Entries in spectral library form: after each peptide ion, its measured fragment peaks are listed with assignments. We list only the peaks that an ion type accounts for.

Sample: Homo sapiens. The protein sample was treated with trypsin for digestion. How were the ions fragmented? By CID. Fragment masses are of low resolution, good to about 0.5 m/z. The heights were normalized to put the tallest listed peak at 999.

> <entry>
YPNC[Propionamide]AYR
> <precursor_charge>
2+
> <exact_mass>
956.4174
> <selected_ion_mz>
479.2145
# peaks
175.17, 28 (y1+)
233.19, 73 (a2+)
261.16, 64 (b2+)
338.26, 44 (y2+)
347.32, 25 (a3+)
349.31, 136 (y5++)
358.18, 23 (b3-NH3+)
375.22, 31 (b3+)
397.90, 999 (y6++)
409.32, 103 (y3+)
410.38, 24 (y3+ M+1)
470.51, 300 (p-H2O++)
549.30, 23 (b4+)
583.32, 97 (y4+)
584.47, 32 (y4+ M+1)
697.38, 275 (y5+)
698.40, 98 (y5+ M+1)
794.45, 114 (y6+)
795.45, 75 (y6+ M+1)
Certainty: 90%